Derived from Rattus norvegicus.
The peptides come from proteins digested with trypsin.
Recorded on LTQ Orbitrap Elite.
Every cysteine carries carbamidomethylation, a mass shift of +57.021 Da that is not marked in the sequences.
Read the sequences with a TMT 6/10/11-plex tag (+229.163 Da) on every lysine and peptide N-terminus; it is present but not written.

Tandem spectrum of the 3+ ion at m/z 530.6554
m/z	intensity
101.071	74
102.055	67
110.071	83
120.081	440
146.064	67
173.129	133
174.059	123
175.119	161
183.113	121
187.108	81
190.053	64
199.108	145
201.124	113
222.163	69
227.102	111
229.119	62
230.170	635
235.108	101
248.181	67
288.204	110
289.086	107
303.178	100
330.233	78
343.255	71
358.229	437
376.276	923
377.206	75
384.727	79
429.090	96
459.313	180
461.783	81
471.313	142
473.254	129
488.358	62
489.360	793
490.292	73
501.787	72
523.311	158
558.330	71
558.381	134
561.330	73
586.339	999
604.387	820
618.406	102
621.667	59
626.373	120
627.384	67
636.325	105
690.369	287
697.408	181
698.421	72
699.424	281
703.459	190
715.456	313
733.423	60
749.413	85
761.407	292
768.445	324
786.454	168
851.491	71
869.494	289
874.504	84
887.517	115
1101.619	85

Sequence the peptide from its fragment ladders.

With a charge of 3+, the precursor at m/z 530.6554 amounts to 1588.944 Da as a neutral molecule.

y series (read from the C-terminus; start 19.018, water plus a proton):
y1 376.276: +357.258 = K(+229.16)
y2 489.360: +113.084 = L/I
y3 604.387: +115.027 = D
y4 703.459: +99.072 = V
Intact peptide (MH+) less the final y ion: 886.49 = a gap, left open

For the b series, read from the N-terminus and start from a proton (1.007):
b1 358.229: +357.222 = Q with the terminal +229.16
b2 471.313: +113.084 = L/I
b3 586.339: +115.026 = D
b4 699.424: +113.085 = L/I
b5 786.454: +87.030 = S

b 786.454 plus y 703.459 differs from the neutral mass plus two protons by 101.05 = T

The assignment is QIDLSTVDLK, and calculation gives its mass as 1588.944 Da. The steps do not tell L from I, so the letters chosen there are not shown by the ladders.

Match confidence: very strong, 99%
What each peak is: Imm-Q (101.071); LS-28 internal (173.129); LS-18 internal (183.113); LS internal (201.124); ID internal (229.119); whole tag (230.170); a1 (330.233); b1 (358.229); y1 (376.276); b2 (471.313); y2 (489.360); b3 (586.339); y3 (604.387); b4 (699.424); y4 (703.459); b5-18 (768.445); b5 (786.454); b6-18 (869.494); y6-17 (874.504)